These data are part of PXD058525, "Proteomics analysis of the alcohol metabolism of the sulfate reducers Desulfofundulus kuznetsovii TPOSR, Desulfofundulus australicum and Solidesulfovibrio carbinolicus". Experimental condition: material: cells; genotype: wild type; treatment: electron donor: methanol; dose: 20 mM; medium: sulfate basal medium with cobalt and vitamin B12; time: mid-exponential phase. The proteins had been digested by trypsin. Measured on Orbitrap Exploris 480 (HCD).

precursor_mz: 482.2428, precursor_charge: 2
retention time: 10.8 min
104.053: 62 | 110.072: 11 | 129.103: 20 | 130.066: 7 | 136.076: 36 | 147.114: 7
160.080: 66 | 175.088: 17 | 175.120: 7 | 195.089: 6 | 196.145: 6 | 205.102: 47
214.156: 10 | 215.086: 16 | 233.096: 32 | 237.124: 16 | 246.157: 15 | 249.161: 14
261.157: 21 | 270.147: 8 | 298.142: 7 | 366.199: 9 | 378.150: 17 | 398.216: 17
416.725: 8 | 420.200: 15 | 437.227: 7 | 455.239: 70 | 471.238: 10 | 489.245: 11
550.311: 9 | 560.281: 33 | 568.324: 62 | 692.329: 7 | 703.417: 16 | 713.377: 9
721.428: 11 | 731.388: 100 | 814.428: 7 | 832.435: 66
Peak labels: 147.114 [y1 +K], 261.157 [y3 +GG], 398.216 [y4 +H], 455.239 [y5 +G], 568.324 [y6 +I], 731.388 [y7 +Y], 366.199 [y7^2+], 832.435 [y8 +T], 416.725 [y8^2+], 233.096 [b2 +MT], 129.103 [y1-18], 814.428 [y8-18], 215.086 [b2-18], 378.150 [b3-18], 205.102 [a2], 195.089 [int GH], 471.238 [int YIGH], 104.053 [Imm-M], 110.072 [Imm-H], 136.076 [Imm-Y]
Matches:
#1 MTYIGHGGK (99%)
Mods: none
Formula: C42H66N12O12S
Calculated mass: 962.4644 Da
Error: +6.9 ppm
Explained intensity: 68%
Cleavages seen: 7 of 8
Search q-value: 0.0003
Neutral mass: 962.471 Da
Residues whose order the peaks leave open: none